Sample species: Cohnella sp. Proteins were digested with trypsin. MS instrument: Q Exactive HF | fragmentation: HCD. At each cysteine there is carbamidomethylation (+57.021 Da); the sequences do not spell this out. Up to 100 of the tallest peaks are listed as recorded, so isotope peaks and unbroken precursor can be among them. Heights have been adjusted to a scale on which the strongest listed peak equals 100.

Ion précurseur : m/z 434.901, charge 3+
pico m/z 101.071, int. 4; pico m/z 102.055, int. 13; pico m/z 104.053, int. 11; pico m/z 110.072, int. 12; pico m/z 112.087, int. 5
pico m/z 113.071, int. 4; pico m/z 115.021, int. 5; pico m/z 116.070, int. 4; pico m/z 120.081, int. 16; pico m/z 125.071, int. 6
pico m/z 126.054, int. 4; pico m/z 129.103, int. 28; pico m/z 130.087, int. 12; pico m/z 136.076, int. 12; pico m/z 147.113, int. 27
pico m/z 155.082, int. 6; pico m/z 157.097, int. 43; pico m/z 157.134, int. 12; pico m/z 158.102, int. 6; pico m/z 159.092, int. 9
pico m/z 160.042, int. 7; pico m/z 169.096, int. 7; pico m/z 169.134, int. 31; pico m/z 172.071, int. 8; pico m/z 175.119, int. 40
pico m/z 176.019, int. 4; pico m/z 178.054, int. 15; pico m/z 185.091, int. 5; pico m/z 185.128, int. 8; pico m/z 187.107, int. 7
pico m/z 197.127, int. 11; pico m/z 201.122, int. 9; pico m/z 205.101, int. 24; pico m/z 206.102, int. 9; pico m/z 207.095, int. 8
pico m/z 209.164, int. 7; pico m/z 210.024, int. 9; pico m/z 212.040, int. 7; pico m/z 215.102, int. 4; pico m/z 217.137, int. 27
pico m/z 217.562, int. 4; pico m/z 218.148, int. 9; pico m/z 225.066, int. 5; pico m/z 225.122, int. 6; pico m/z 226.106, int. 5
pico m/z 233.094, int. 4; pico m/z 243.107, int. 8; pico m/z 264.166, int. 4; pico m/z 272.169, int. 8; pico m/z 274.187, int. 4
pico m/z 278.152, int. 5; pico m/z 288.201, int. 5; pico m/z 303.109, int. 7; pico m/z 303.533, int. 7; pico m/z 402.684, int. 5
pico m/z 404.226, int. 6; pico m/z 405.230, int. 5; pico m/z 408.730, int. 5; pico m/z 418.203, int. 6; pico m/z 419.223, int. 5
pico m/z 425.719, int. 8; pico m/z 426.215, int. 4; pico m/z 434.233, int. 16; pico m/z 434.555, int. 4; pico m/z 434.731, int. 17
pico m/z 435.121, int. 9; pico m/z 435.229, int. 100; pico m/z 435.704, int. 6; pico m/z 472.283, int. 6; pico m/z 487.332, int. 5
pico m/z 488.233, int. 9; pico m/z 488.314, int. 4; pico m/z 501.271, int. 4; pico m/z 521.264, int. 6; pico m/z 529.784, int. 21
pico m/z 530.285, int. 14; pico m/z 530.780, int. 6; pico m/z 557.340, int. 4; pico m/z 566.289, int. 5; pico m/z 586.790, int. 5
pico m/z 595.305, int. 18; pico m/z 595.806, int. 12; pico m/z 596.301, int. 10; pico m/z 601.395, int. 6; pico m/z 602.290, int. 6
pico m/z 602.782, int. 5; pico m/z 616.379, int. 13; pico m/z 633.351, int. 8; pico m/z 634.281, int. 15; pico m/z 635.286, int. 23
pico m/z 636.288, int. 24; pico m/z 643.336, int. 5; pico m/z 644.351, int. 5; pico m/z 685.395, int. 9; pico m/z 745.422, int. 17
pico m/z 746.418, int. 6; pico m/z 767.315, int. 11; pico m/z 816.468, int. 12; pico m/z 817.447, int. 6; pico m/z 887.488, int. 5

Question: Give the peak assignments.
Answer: 147.11 (y1), 487.33 (y4), 616.38 (y5), 745.42 (y6), 816.47 (y7), 408.73 (y7^2+), 887.49 (y8), 501.27 (y9^2+), 529.78 (y10^2+), 595.31 (y11^2+), 129.10 (y1-H2O), 130.09 (y1-NH3), 521.26 (y10-NH3^2+), 586.79 (y11-NH3^2+), 217.14 (a2), 243.11 (GNA internal), 102.06 (Imm-E), 104.05 (Imm-M), 112.09 (Imm-R-NH3), 530.29 (y10^2+ 13C), 595.81 (y11^2+ 13C)

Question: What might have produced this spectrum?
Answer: IMGNAAEEALRK, probability 0.99